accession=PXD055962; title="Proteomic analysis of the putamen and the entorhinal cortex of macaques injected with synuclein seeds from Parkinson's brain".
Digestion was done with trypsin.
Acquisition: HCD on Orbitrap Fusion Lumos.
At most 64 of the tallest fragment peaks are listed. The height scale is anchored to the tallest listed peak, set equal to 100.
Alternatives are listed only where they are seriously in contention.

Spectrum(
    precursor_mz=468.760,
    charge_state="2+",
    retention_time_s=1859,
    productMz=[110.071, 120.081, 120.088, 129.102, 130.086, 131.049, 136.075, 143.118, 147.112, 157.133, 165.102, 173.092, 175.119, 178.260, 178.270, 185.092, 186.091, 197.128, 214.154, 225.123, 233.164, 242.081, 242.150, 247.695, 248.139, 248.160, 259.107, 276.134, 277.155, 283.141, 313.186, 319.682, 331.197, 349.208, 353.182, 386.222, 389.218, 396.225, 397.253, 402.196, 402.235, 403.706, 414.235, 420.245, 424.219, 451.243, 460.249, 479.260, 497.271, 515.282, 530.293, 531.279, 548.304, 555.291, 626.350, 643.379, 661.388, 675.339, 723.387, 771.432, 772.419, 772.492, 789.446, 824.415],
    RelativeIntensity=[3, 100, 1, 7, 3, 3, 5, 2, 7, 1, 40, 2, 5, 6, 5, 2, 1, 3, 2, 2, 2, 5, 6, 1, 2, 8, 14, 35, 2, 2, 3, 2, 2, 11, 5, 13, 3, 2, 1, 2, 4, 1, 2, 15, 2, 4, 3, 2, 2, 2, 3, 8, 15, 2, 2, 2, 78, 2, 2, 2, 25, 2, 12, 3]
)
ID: FQLQATTK
Est. probability: 0.99
Not ruled out: none close
PTMs: none
Intensity explained: 75%
Backbone bonds with an ion: 7 of 7
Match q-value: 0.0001
Observed mass: 935.505 Da
Annotated peaks: 120.08 [Imm-F], 129.10 [y1-H2O], 130.09 [y1-NH3], 147.11 [y1], 173.09 [internal AT], 214.15 [internal QL-CO], 242.15 [internal QL], 248.14 [a2], 248.16 [y2], 259.11 [b2-NH3], 276.13 [b2], 313.19 [internal LQA], 331.20 [y6++], 349.21 [y3], 386.22 [y7-H2O++], 389.22 [b3], 402.20 [internal QATT], 402.24 [y4-H2O], 414.24 [internal LQAT], 420.25 [y4], 460.25 [precursor-NH3++], 530.29 [y5-H2O], 531.28 [y5-NH3], 548.30 [y5], 643.38 [y6-H2O], 661.39 [y6], 771.43 [y7-H2O], 772.42 [y7-NH3], 789.45 [y7]